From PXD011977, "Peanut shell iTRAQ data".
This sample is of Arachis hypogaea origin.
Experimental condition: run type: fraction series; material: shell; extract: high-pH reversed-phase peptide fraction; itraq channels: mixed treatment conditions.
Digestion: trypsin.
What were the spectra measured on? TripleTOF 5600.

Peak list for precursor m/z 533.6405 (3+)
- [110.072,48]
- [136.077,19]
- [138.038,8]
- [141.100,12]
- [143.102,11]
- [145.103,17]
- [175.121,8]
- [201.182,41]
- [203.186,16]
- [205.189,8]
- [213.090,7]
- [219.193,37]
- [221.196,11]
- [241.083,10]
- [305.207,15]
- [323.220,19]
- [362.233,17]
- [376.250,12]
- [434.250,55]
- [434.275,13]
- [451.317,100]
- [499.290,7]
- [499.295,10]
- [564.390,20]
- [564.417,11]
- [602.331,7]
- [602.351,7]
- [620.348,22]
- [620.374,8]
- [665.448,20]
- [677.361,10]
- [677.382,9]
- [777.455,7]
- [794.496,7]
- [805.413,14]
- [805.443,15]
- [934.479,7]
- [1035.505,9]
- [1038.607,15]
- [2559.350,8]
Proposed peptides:
* [iTRAQ8plex]-EVSGQETIK[iTRAQ8plex] - 0.99
Mods: an iTRAQ 8-plex tag on the N-terminus and an iTRAQ 8-plex tag on K9
Molecular formula: C55[13C]14H119N17[15N]2O23
Backbone bonds with an ion: 6 of 8
From protein: Proteasome subunit alpha type (Ahy_A01g003955, A0A445EUM0)
Residues: 180-188
Precursor neutral mass: 1597.900 Da
Labelled peaks: {"434.250": "b1", "451.317": "y1", "602.351": "b3-H2O", "620.348": "b3", "665.448": "y3", "677.382": "b4", "777.455": "y4-NH3", "794.496": "y4", "805.443": "b5", "934.479": "b6"}